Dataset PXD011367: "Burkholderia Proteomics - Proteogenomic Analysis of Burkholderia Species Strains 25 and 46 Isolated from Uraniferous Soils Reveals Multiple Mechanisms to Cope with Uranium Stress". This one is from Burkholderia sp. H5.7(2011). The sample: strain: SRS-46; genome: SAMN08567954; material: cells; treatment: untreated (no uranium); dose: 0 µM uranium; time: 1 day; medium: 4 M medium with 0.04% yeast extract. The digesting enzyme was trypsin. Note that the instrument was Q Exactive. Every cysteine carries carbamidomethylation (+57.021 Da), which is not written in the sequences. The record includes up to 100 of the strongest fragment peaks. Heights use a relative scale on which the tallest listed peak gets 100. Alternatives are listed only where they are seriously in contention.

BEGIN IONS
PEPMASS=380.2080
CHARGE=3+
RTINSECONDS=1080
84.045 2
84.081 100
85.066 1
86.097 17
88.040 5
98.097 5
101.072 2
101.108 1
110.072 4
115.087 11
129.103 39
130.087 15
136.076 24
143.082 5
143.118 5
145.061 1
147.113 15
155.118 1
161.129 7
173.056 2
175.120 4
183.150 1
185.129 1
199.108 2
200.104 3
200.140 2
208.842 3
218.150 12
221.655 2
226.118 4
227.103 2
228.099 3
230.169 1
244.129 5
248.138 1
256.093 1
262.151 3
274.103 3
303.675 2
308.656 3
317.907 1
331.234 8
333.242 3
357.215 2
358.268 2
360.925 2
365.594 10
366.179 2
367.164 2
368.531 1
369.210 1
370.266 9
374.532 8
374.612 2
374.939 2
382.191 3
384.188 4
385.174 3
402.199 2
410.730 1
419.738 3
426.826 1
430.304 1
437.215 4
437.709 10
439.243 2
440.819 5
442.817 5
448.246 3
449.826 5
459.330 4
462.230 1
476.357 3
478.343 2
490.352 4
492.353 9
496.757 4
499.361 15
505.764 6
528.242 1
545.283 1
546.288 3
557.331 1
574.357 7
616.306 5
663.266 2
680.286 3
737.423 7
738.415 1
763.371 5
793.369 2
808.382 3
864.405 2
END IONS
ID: KDGTYDKIAK, 99%
Chemical formula: C50H83N13O17; Theoretical neutral mass: 1137.6030 Da; Matched intensity: 62%; Measured neutral mass: 1137.602 Da
Marked peaks:
mz,ion
84.08,Imm-K-17
86.10,Imm-L/I
88.04,Imm-D
101.11,a1
129.10,y1-18
130.09,y1-17
136.08,Imm-Y
147.11,y1
200.14,y2-18
218.15,y2
221.66,y4-17^2+
226.12,b2-18
227.10,b2-17
230.17,y4^2+
244.13,b2
256.09,DGT-18 internal
274.10,DGT internal
331.23,y3
357.22,DKI internal
369.21,y6^2+
374.53,precursor-17^3+
384.19,b4-18
385.17,b4-17
402.20,b4
410.73,y7-18^2+
419.74,y7^2+
439.24,y8-18^2+
448.25,y8^2+
459.33,y4
496.76,b9^2+
505.76,y9^2+
557.33,y5-17
574.36,y5
663.27,b6-17
680.29,b6
737.42,y6
808.38,b7